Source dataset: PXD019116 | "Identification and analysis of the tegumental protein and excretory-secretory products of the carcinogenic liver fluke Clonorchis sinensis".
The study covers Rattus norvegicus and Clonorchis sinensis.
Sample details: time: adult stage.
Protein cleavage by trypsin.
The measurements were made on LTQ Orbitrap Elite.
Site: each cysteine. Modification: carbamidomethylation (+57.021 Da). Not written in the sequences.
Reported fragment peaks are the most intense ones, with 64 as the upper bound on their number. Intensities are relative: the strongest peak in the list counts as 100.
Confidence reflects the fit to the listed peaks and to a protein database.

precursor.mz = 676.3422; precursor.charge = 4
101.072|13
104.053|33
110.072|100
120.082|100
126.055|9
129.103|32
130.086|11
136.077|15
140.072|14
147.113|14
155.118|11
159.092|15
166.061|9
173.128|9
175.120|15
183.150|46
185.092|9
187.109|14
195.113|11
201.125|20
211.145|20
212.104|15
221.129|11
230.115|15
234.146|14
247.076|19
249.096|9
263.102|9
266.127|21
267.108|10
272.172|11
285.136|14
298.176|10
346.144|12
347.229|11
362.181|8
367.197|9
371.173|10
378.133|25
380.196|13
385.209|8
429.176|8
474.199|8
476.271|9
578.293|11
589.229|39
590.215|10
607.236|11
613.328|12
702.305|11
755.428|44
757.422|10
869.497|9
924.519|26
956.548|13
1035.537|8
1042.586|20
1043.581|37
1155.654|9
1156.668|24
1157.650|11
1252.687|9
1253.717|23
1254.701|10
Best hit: QTFDDIVMDVTTFHQPTIHELSK
Confidence in the match: strong
Modified residues: none; Chemical formula: C120H184N30O39S; Theoretical neutral mass: 2701.3058 Da; Intensity explained: 59%; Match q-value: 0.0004; Measured neutral mass: 2701.340 Da; Residues the ladder does not order: Q1-T2, F3-D5, I6-Q15, P16-I18
Peak labels:
- a1, 101.072
- immonium M, 104.053
- immonium H, 110.072
- immonium F, 120.082
- y1-H2O, 129.103
- y1-NH3, 130.086
- y1, 147.113
- VT-CO internal, 173.128
- VT internal, 201.125
- b2-H2O, 212.104
- b2, 230.115
- y2, 234.146
- MD internal, 247.076
- HE-H2O internal, 249.096
- FD internal, 263.102
- HQ internal, 266.127
- HE internal, 267.108
- FH internal, 285.136
- VMD internal, 346.144
- y3, 347.229
- IHE-H2O internal, 362.181
- FDD internal, 378.133
- IHE internal, 380.196
- b4-H2O, 474.199
- y4, 476.271
- PTIHE internal, 578.293
- b5-H2O, 589.229
- b5-NH3, 590.215
- b5, 607.236
- y5, 613.328
- b6-H2O, 702.305
- y8, 924.519
- y9-NH3, 1035.537